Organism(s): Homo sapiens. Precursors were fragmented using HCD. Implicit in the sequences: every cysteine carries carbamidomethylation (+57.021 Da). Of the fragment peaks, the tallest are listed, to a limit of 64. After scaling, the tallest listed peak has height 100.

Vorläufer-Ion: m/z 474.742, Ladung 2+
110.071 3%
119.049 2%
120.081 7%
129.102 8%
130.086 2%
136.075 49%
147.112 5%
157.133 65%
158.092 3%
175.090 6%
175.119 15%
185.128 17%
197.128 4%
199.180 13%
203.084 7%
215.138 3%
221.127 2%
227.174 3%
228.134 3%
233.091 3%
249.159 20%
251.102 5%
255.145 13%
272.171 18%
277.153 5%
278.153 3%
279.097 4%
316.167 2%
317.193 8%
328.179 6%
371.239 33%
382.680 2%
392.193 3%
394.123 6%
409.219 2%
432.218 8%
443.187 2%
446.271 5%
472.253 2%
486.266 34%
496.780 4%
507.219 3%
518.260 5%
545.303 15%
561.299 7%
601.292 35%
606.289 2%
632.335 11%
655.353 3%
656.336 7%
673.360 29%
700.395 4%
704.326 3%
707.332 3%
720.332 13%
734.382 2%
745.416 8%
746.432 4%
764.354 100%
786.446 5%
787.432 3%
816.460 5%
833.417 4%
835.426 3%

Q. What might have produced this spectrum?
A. AIYDDVPR (very strong, 99%)

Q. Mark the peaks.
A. [(136.075, "imm(Y)"), (157.133, "a2"), (158.092, "y1-NH3"), (175.119, "y1"), (185.128, "b2"), (197.128, "int VP"), (249.159, "int IY-CO"), (251.102, "int YD-CO"), (255.145, "y2-NH3"), (272.171, "y2"), (277.153, "int IY"), (279.097, "int YD"), (371.239, "y3"), (382.680, "y6²⁺"), (394.123, "int YDD"), (486.266, "y4"), (601.292, "y5"), (764.354, "y6")]